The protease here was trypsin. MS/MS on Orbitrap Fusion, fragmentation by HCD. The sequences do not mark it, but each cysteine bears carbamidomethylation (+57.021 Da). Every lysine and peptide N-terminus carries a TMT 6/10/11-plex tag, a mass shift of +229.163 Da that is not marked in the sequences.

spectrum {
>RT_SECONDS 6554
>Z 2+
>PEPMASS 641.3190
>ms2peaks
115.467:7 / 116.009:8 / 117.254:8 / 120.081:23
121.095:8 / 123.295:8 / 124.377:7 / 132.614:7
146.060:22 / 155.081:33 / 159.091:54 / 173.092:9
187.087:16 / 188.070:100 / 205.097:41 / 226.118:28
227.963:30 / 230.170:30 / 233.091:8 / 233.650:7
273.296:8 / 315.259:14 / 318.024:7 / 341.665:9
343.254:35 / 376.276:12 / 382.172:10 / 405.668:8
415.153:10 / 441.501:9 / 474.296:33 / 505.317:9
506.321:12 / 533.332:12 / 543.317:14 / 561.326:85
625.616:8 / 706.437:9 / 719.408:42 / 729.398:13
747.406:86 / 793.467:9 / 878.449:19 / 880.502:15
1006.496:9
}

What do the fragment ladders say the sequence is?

The precursor ion (m/z 641.3190, charge 2+) has a neutral mass of 1280.623 Da.

b series, N-terminal residue first, counted from a proton (1.007):
b1 343.254: +342.247 = L/I with the terminal +229.16
b2 474.296: +131.042 = M
b3 561.326: +87.030 = S
b4 747.406: +186.080 = W
b5 878.449: +131.043 = M
b6 1006.496: +128.047 = Q
(MH+ - H2O) less the final b ion: 257.12 = a gap that may be A + W (this step gives no order)

The steps fix LMSWMQ<gap 257.12>, where a mass stands for residues that they leave open. I and L are not distinguished.

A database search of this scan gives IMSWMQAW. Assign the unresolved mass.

257.12: AW, 257.116 by calculation
Its calculated mass is 1280.625 Da, and the precursor gives 1280.623.

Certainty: 99%
What each peak is: 159.091: immonium W, 187.087: y1-H2O+, 205.097: y1+, 230.170: tag ion, 315.259: a1+, 343.254: b1+, 474.296: b2+, 533.332: a3+, 543.317: b3-H2O+, 561.326: b3+, 719.408: a4+, 729.398: b4-H2O+, 747.406: b4+, 878.449: b5+, 1006.496: b6+